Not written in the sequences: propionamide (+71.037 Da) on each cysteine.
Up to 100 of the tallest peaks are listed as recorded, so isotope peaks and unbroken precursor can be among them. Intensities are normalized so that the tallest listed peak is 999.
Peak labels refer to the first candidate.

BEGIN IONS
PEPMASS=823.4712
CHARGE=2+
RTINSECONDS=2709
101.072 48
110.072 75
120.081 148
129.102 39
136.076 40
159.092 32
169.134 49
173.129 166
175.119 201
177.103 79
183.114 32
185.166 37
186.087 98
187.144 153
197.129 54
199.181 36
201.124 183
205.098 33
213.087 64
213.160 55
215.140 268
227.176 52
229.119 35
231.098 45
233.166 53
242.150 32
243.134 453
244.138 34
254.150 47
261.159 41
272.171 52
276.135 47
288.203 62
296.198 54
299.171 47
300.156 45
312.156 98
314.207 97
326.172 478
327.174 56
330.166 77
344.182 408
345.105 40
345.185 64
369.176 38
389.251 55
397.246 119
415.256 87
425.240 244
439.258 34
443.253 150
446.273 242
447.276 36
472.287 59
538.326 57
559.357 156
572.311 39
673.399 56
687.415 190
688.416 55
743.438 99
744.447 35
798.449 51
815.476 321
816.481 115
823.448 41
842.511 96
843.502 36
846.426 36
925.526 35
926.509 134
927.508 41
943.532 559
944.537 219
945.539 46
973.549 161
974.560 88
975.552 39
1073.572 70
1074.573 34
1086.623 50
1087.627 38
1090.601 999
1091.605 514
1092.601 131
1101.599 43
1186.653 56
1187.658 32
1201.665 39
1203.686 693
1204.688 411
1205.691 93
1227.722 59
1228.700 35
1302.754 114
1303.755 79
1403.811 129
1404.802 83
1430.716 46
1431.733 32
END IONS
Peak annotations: y1 at 175.12 | y2 at 288.20 | y3 at 389.25 | y4 at 446.27 | y5 at 559.36 | y6 at 687.42 | y7 at 815.48 | y8 at 943.53 | y9 at 1090.60 | y10 at 1203.69 | y11 at 1302.75 | y12 at 1403.81 | b2 at 243.13 | b3 at 344.18 | b4 at 443.25 | y7-17 at 798.45 | y8-18 at 925.53 | y8-17 at 926.51 | y9-17 at 1073.57 | y10-17 at 1186.65 | b3-18 at 326.17 | b4-18 at 425.24 | b5-18 at 538.33 | a2 at 215.14 | a4 at 415.26 | internal TV-28 at 173.13 | internal TV-18 at 183.11 | internal VL-28 at 185.17 | internal TV at 201.12 | internal ET-18 at 213.09 | internal VL at 213.16 | internal ET at 231.10 | internal LF-28 at 233.17 | internal QL at 242.15 | internal LF at 261.16 | internal FQ at 276.14 | internal TVL-18 at 296.20 | internal QLG at 299.17 | internal ETV-18 at 312.16 | internal TVL at 314.21 | internal ETV at 330.17 | immonium Q at 101.07 | immonium F at 120.08 | b2 isotope at 244.14 | b3-18 isotope at 327.17 | b3 isotope at 345.19 | y4 isotope at 447.28 | y6 isotope at 688.42 | y7 isotope at 816.48 | y8-17 isotope at 927.51 | y8 isotope at 944.54 | y8 2nd isotope at 945.54 | y9-17 isotope at 1074.57 | y9 isotope at 1091.61 | y9 2nd isotope at 1092.60 | y10-17 isotope at 1187.66 | y10 isotope at 1204.69 | y10 2nd isotope at 1205.69 | y11 isotope at 1303.76
Candidates:
  LETVLFQQQLGTLR - 0.99
Theoretical neutral mass: 1644.9199 Da
Explained intensity: 80%
Bond coverage: 12 of 13
Observed mass: 1644.928 Da
Order not fixed by the main ion series: L1-E2

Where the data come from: Protein digestion was performed with trypsin. Spectrometer: Q Exactive.